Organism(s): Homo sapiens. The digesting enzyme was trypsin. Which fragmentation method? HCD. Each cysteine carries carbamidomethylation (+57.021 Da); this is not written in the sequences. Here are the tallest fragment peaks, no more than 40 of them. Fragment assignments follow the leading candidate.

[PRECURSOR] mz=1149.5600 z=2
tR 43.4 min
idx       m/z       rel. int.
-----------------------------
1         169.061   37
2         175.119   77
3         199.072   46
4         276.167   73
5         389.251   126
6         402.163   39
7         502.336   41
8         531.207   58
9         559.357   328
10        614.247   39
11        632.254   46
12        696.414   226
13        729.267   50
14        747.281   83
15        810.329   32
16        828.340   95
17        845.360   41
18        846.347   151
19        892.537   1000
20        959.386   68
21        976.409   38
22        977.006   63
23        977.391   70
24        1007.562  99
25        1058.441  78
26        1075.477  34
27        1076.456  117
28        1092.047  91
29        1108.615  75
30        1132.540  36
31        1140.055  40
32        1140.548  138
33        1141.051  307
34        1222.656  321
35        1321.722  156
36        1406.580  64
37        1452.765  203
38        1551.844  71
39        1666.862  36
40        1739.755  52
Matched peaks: 175.119 [y1], 199.072 [b2-H2O], 276.167 [y2], 389.251 [y3], 402.163 [b4], 502.336 [y4], 531.207 [b5], 559.357 [y5], 614.247 [b6-H2O], 632.254 [b6], 696.414 [y6], 729.267 [b7-H2O], 747.281 [b7], 828.340 [b8-H2O], 846.347 [b8], 892.537 [y8], 959.386 [b9-H2O], 977.391 [b9], 1007.562 [y9], 1058.441 [b10-H2O], 1076.456 [b10], 1092.047 [y20++], 1108.615 [y10], 1140.548 [p-H2O++], 1141.051 [p-NH3++], 1222.656 [y11], 1321.722 [y12], 1406.580 [b13], 1452.765 [y13], 1551.844 [y14], 1666.862 [y15], 1739.755 [b16]
Possible sequences: {"DTQGQ[Deamidated]TDVMVNTDPVHGLLTR": "uncertain", "DTQ[Deamidated]GQTDVMVNTDPVHGLLTR": "uncertain"}
Too few site-determining ions to place the modification firmly.
Protein match: KN motif and ankyrin repeat domain-containing protein 4 (KANK4, Q5T7N3) | Location: 405-425